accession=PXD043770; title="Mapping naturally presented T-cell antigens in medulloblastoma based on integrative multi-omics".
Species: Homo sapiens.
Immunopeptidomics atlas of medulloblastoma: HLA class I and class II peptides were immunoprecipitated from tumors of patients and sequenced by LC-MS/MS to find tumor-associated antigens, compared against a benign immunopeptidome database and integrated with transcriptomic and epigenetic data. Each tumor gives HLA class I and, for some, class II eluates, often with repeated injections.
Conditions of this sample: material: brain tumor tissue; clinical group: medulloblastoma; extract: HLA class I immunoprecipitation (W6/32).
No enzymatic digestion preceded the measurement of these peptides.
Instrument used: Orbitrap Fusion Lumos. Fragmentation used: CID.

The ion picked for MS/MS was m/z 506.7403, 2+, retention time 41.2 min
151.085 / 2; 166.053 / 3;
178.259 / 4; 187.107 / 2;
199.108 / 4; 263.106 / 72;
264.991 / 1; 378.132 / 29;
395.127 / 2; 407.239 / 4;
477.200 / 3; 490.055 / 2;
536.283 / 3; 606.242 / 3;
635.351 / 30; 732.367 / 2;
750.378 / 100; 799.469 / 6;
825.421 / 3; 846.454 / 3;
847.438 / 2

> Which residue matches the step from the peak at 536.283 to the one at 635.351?
They sit 99.068 apart, and that matches valine (V) (residue mass 99.068).

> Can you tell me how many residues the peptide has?
Peptide length = 9 residues.

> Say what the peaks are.
166.053 is y1, 199.108 is y2-CH4SO, 263.106 is y2, 378.132 is y3, 407.239 is b4, 477.200 is y4, 536.283 is b5, 606.242 is y5, 635.351 is b6, 732.367 is b7-H2O, 750.378 is b7

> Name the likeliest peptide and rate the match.
HGIVEVDPM(ox)
Confidence in the match: confident, 99%
Runners-up: -

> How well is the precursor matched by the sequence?
Calc. m/z 506.7420, error -3.4 ppm.

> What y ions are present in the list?
y1, y2, y3, y4 and y5.